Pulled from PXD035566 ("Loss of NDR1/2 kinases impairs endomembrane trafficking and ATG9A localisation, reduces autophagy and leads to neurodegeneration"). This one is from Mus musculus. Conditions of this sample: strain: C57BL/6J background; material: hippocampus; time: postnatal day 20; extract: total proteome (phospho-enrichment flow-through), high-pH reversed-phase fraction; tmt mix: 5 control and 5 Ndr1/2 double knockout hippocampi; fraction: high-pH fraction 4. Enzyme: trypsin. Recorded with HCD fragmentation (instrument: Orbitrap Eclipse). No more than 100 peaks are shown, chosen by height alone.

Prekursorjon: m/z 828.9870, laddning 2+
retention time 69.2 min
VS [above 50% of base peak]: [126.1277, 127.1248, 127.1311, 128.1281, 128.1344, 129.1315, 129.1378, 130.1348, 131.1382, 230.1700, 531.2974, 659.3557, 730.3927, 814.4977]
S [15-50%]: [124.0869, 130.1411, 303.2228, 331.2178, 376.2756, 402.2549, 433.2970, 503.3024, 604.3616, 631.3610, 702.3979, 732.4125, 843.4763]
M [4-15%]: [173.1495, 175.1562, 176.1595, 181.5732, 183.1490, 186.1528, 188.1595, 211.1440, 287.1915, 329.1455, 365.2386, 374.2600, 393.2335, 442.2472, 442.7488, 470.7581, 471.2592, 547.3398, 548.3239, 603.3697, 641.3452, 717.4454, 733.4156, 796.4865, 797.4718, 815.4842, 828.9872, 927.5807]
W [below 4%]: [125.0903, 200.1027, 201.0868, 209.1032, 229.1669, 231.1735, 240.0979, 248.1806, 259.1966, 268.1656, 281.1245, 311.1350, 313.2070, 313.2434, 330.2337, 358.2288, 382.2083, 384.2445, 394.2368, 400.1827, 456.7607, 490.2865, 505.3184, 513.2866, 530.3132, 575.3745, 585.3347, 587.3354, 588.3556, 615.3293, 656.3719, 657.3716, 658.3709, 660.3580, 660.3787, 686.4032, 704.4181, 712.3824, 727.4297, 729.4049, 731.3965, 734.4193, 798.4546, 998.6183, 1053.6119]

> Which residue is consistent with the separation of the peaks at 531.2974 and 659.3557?
Observed difference: 128.0583. Matching residue: glutamine (Q). Residue mass: 128.0586.

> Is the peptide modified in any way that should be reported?
Yes. Modification(s): a TMT 6/10/11-plex tag on the N-terminus and a TMT 6/10/11-plex tag on K12.

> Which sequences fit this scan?
(+229.16)-TAEQALPLGNGK(+229.16)
P(correct): 99%

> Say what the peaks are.
tag reporter 126.1277, tag reporter 127.1248, tag reporter 127.1311, tag reporter 128.1281, tag reporter 128.1344, tag reporter 129.1315, tag reporter 129.1378, tag reporter 130.1348, tag reporter 130.1411, tag reporter 131.1382, internal LP-CO 183.1490, internal QA 200.1027, internal AE 201.0868, internal LP 211.1440, cleaved tag 230.1700, cleaved tag isotope 231.1735, internal PLG 268.1656, a1 303.2228, internal AEQ-H2O 311.1350, internal AEQ 329.1455, b1 331.2178, a2 374.2600, y1 376.2756, internal PLGN 382.2083, b2-H2O 384.2445, internal AEQA 400.1827, b2 402.2549, y2 433.2970, a3 503.3024, b3-H2O 513.2866, y3-NH3 530.3132, b3 531.2974, y3 547.3398, y4-NH3 587.3354, y4 604.3616, a4 631.3610, b4-H2O 641.3452, b4 659.3557, b4 isotope 660.3580, a5 702.3979, b5-H2O 712.3824, y5 717.4454, b5 730.3927, b5 isotope 731.3965, y6-NH3 797.4718, y6 814.4977, a6 815.4842, precursor++ 828.9872, b6 843.4763, y7 927.5807, y8 998.6183, b8 1053.6119